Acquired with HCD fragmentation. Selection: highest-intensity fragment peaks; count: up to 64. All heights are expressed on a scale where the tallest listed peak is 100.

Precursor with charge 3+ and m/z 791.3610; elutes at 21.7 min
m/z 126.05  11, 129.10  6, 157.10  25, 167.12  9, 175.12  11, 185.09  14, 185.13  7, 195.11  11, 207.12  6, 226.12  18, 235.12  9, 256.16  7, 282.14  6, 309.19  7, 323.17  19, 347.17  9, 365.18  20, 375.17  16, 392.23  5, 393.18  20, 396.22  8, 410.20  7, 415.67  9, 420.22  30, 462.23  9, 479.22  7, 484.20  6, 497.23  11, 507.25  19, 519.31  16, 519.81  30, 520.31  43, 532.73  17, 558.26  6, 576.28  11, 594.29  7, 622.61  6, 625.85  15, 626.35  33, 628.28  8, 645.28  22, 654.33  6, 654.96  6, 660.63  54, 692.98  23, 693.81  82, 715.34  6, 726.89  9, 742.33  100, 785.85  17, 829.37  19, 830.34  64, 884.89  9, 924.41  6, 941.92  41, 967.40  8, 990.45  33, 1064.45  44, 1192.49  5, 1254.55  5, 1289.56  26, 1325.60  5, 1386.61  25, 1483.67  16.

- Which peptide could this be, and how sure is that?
  1. [-17.0265]-QPSPPPQSSPPPQPHPC[+57.0215]HTC[+57.0215]R: almost certain, 99%

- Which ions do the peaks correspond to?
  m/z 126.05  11 [?], 129.10  6 [?], 157.10  25 [int(PS-28)], 167.12  9 [int(PP-28)], 175.12  11 [y1], 185.09  14 [int(PS)], 185.13  7 [?], 195.11  11 [int(PP)], 207.12  6 [int(PH-28)], 226.12  18 [int(PQ)], 235.12  9 [int(PH)], 256.16  7 [?], 282.14  6 [int(PSP)], 309.19  7 [?], 323.17  19 [int(PPQ)], 347.17  9 [?], 365.18  20 [a4], 375.17  16 [b4-18], 392.23  5 [?], 393.18  20 [b4], 396.22  8 [?], 410.20  7 [int(PPQS)], 415.67  9 [y6(2+)], 420.22  30 [int(PPPQ)], 462.23  9 [?], 479.22  7 [?], 484.20  6 [y7(2+)], 497.23  11 [int(PPQSS)], 507.25  19 [int(PPPQS)], 519.31  16 [?], 519.81  30 [?], 520.31  43 [?], 532.73  17 [y8(2+)], 558.26  6 [?], 576.28  11 [?], 594.29  7 [int(PPPQSS)], 622.61  6 [?], 625.85  15 [?], 626.35  33 [?], 628.28  8 [?], 645.28  22 [y10(2+)], 654.33  6 [int(PPPQPH)], 654.96  6 [?], 660.63  54 [?], 692.98  23 [y18(3+)], 693.81  82 [y11(2+)], 715.34  6 [b7], 726.89  9 [?], 742.33  100 [y12(2+)], 785.85  17 [y13(2+)], 829.37  19 [y14(2+)], 830.34  64 [y6], 884.89  9 [y15-17(2+)], 924.41  6 [?], 941.92  41 [y16(2+)], 967.40  8 [y7], 990.45  33 [y17(2+)], 1064.45  44 [y8], 1192.49  5 [?], 1254.55  5 [?], 1289.56  26 [y10], 1325.60  5 [?], 1386.61  25 [y11], 1483.67  16 [y12].